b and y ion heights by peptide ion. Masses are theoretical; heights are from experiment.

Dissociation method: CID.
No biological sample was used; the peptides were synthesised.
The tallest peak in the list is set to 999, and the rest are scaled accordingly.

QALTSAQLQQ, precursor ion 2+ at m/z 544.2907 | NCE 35
200.103	16	b2
275.135	100	y2
313.187	68	b3
388.219	223	y3
414.235	111	b4
501.267	84	b5
516.278	569	y4
572.304	131	b6
587.315	80	y5
674.347	113	y6
700.362	254	b7
775.394	122	y7
813.446	223	b8
888.479	11	y8
941.505	999	b9
959.516	6	y9

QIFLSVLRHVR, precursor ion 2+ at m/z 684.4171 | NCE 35
242.150	104	b2
274.187	131	y2
389.218	184	b3
390.254	85	y6 2+
411.246	576	y3
433.770	127	y7 2+
490.312	124	y8 2+
502.302	45	b4
547.827	138	b9 2+
563.846	405	y9 2+
567.347	207	y4
589.334	444	b5
597.361	369	b10 2+
620.388	442	y10 2+
680.431	5	y5
688.403	51	b6
779.500	134	y6
801.487	27	b7
866.532	174	y7
957.588	368	b8
979.616	116	y8
1094.647	181	b9
1126.684	127	y9
1193.715	999	b10
1239.768	28	y10

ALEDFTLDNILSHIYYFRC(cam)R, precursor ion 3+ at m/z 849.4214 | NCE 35
246.129	3	y3 2+
314.171	22	b3
319.663	4	y4 2+
335.150	4	y2
401.195	8	y5 2+
429.198	61	b4
482.727	10	y6 2+
491.251	3	y3
539.269	28	y7 2+
576.266	68	b5
607.798	55	y8 2+
638.319	8	y4
651.314	197	y9 2+
677.314	73	b6
707.856	161	y10 2+
735.367	14	b13 2+
764.398	114	y11 2+
790.398	51	b7
801.382	12	y5
821.420	627	y12 2+
873.441	5	b15 2+
878.933	999	y13 2+
905.425	33	b8
954.973	2	b16 2+
964.446	18	y6
1019.468	13	b9
1028.507	6	b17 2+
1077.530	2	y7
1132.552	47	b10
1214.589	3	y8
1238.110	20	y19 2+
1245.636	13	b11
1301.621	2	y9
1332.668	3	b12
1414.705	1	y10
1469.727	3	b13
1527.789	1	y11
1582.811	3	b14
1745.875	3	b15

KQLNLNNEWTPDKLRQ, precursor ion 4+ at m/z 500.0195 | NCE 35
147.076	9	y1
152.092	1	y2 2+
182.124	1	y4 3+
208.634	1	y3 2+
220.466	6	y5 3+
242.648	31	b4 2+
252.817	5	y6 3+
257.161	28	b2
272.682	15	y4 2+
286.500	8	y7 3+
299.190	94	b5 2+
303.178	20	y2
330.195	6	y5 2+
348.526	32	y8 3+
356.211	172	b6 2+
370.245	98	b3
378.722	111	y6 2+
391.540	26	y9 3+
413.233	191	b7 2+
416.262	17	y3
429.246	269	y7 2+
429.554	269	y10 3+
467.569	204	y11 3+
477.754	397	b8 2+
484.288	230	b4
505.263	12	y12 3+
522.285	999	y8 2+
527.939	7	b13 3+
543.278	104	y13 3+
544.357	20	y4
565.634	9	b14 3+
570.793	24	b9 2+
586.807	240	y9 2+
597.372	146	b5
617.667	82	b15 3+
623.659	66	y15 3+
643.828	581	y10 2+
659.383	9	y5
669.844	8	b11 2+
700.849	232	y11 2+
711.415	62	b6
727.357	4	b12 2+
756.436	17	y6
757.392	19	y12 2+
791.405	3	b13 2+
814.413	4	y13 2+
825.458	13	b7
857.484	1	y7
954.500	4	b8
1043.563	1	y8
1140.580	1	b9
1241.627	1	b10

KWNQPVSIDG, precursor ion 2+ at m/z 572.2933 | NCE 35
191.066	302	y2
304.150	159	y3
315.182	46	b2
391.182	555	y4
420.722	30	b7 2+
429.224	75	b3
477.264	317	b8 2+
490.251	74	y5
534.777	999	b9 2+
557.283	860	b4
587.304	746	y6
654.336	38	b5
715.362	85	y7
753.404	867	b6
829.405	42	y8
840.436	323	b7
953.520	780	b8

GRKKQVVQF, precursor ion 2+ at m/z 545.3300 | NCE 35
166.086	15	y1
214.130	6	b2
294.145	103	y2
299.693	14	b5 2+
342.225	36	b3
393.213	13	y3
398.761	188	b7 2+
438.769	8	y7 2+
462.791	999	b8 2+
470.320	102	b4
492.282	67	y4
516.819	23	y8 2+
598.378	39	b5
620.340	7	y5
697.447	226	b6
796.515	480	b7
876.530	20	y7
924.574	31	b8

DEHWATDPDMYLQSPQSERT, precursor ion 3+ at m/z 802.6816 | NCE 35
245.077	6	b2
276.167	123	y2
320.130	17	b5 2+
359.180	107	y6 2+
382.136	25	b3
402.696	76	y7 2+
405.209	53	y3
428.167	7	b7 2+
466.725	62	y8 2+
492.241	187	y4
534.207	18	b9 2+
568.215	27	b4
599.727	169	b10 2+
604.799	32	y10 2+
620.300	102	y5
639.252	106	b5
670.319	58	y11 2+
681.259	599	b11 2+
717.353	611	y6
727.833	33	y12 2+
737.801	999	b12 2+
740.300	121	b6
776.359	211	y13 2+
833.872	17	y14 2+
845.346	529	b14 2+
855.327	215	b7
884.396	33	y15 2+
893.872	39	b15 2+
932.443	413	y8
952.380	3	b8
957.902	236	b16 2+
1001.418	62	b17 2+
1012.955	17	y17 2+
1045.527	119	y9
1065.939	390	b18 2+
1067.406	213	b9
1081.484	63	y18 2+
1198.447	149	b10
1208.591	19	y10
1339.631	2	y11
1361.510	147	b11
1474.594	70	b12
1602.653	20	b13
1689.685	18	b14